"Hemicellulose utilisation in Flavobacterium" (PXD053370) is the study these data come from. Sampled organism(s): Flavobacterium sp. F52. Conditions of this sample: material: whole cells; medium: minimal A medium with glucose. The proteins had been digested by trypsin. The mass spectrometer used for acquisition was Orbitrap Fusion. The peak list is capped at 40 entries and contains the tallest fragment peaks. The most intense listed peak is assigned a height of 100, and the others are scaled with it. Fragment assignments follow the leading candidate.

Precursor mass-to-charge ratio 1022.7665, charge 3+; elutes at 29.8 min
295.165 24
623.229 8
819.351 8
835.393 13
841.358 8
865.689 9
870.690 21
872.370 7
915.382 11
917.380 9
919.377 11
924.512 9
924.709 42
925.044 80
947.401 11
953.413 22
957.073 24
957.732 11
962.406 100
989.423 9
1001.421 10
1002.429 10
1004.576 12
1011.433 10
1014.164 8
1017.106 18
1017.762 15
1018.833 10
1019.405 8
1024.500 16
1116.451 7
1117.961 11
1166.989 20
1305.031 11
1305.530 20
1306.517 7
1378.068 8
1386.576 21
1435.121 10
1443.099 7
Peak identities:
m/z 295.165: y(2)
m/z 1116.451: y(18) 2+
m/z 623.229: b(5)
m/z 835.393: b(7)
m/z 872.370: b(15) 2+
m/z 1019.405: b(17) 2+
m/z 1305.031: b(22) 2+
m/z 1386.576: b(23) 2+
m/z 1443.099: b(24) 2+
m/z 1305.530: y(10)-H2O
m/z 1306.517: y(10)-NH3
m/z 962.406: b(9)-NH3
m/z 1166.989: b(20)-H2O 2+
m/z 1378.068: b(23)-NH3 2+
Match: EYDNTIVGSKDDYNEM(+15.99)M(+15.99)ANKEEYIY - fairly high
PTMs: oxidation on M16 and oxidation on M17
Formula: C131H192N30O51S2
Monoisotopic mass: 3065.2794 Da
Precursor mass error: -0.6 ppm
Intensity explained: 39%
Bonds covered: 7 of 24
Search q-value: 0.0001
Protein match: DNA-directed RNA polymerase subunit beta' (rpoC, A0A444W0W1)
Protein positions: 1433-1457